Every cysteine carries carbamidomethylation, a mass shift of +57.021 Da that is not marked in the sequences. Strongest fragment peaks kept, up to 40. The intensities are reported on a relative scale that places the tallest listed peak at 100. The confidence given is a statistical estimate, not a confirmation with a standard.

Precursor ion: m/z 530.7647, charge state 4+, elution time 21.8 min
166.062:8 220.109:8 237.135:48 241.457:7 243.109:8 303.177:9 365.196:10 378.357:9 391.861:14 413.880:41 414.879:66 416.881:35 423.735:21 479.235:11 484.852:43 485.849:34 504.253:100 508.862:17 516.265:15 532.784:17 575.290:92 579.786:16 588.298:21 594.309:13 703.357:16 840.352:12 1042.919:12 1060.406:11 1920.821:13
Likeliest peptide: VHQNKPAASNQAGNQASNQR
P(correct): 90%
Modified residues: none | Chemical formula: C84H138N34O31 | Monoisotopic mass: 2119.0267 Da | Mass error: +1.4 ppm | Share of listed intensity explained: 48% | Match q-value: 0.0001 | Measured neutral mass: 2119.030 Da
Ions assigned: 504.253: y_4 | 575.290: y_5 | 237.135: b_2 | 588.298: b_11²⁺ | 423.735: b_8²⁺ | 703.357: y_6 | 579.786: b_11-NH3²⁺ | 479.235: b_4 | 365.196: b_3 | 303.177: y_2 | 243.109: internal QN

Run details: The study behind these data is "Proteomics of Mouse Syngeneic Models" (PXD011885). Species sampled: Mus musculus. Lysis in 100 mM sodium carbonate; 20,000 g pellet as membrane fraction solubilised in RIPA; FASP digestion with trypsin/LysC; nano-LC C18 EASY-Spray column on Q Exactive, label-free (LFQ). Recorded for this sample: strain: F9; tumor type: teratocarcinoma; extract: membrane-enriched fraction. Enzymatic digestion was performed using trypsin. Instrument used: Q Exactive. Fragmentation used: HCD.